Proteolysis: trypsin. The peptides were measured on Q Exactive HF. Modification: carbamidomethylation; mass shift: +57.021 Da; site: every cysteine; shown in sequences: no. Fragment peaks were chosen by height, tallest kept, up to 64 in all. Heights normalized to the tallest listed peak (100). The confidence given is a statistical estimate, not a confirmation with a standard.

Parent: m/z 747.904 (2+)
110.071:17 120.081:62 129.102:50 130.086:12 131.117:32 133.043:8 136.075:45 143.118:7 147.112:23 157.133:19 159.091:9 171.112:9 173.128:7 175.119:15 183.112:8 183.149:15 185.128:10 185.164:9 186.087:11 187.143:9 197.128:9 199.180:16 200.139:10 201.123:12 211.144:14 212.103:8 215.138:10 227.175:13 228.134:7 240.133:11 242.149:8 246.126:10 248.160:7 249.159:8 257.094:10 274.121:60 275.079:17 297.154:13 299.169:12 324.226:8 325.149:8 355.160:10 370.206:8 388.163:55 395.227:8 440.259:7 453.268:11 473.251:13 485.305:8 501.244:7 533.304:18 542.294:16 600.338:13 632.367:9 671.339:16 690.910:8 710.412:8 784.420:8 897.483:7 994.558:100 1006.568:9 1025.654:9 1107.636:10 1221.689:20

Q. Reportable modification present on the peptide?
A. No reportable modification.

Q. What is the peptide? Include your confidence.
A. LCNLPLIEFFTK - 99%

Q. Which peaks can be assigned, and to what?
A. 147.112 [y1 +K], 248.160 [y2 +T], 395.227 [y3 +F], 542.294 [y4 +F], 671.339 [y5 +E], 784.420 [y6 +I], 994.558 [y8 +PL], 1107.636 [y9 +L], 1221.689 [y10 +N], 274.121 [b2 +LC], 388.163 [b3 +N], 501.244 [b4 +L], 129.102 [y1-H2O], 130.086 [y1-NH3], 246.126 [a2], 473.251 [a4], 183.149 [LP-CO internal], 199.180 [LI-CO internal], 200.139 [NL-CO internal], 211.144 [LP internal], 227.175 [LI internal], 228.134 [NL internal], 275.079 [CN internal], 324.226 [LPL internal], 453.268 [PLIE internal], 600.338 [PLIEF internal], 120.081 [Imm-F], 133.043 [Imm-C(cam)]

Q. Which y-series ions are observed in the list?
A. y1, y2, y3, y4, y5, y6, y8, y9 and y10.

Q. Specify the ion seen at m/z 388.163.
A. The ion at m/z 388.163 is b3, corresponding to the first 3 residues (LCN), charge 1+.

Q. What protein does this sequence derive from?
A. Retinoblastoma-like protein 1 (A0A7M7GE55), residues 89 to 100; it is shared, with other genes numbering 1.